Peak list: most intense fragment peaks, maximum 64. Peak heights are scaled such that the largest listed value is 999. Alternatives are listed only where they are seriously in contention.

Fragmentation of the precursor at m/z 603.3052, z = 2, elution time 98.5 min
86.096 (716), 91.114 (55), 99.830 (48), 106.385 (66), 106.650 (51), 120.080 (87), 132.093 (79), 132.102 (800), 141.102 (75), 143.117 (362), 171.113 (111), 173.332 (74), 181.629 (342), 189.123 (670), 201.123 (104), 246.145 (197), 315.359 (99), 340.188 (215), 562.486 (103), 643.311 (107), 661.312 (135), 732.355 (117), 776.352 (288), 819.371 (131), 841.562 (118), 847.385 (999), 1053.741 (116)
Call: APLESYADIGGL - high, 99%
Modifications: none
Share of listed intensity explained: 66%
Neutral mass: 1204.596 Da
Cleavage: one end was not made by the enzyme
Order not shown by the fragments: A1-Y6
Marked peaks:
* 847.385 = b8
* 132.102 = y1
* 86.096 = imm L/I
* 189.123 = y2
* 340.188 = int PLE
* 246.145 = y3
* 661.312 = b6
* 732.355 = b7
* 171.113 = y2-18
* 643.311 = b6-18
* 141.102 = a2

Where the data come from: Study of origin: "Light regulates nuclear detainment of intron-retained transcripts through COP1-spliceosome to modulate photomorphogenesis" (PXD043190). Taxonomy: Arabidopsis thaliana. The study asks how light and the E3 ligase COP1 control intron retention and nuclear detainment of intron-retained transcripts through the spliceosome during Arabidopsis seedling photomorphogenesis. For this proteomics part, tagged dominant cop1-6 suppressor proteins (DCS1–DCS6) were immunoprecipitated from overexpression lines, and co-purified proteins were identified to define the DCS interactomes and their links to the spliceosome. Sample details: genotype: DCS1 overexpression (YFP tag); treatment: immunoprecipitation bait DCS1 (YFP tag). enzyme=trypsin. Spectra from Orbitrap Fusion, fragmentation method HCD.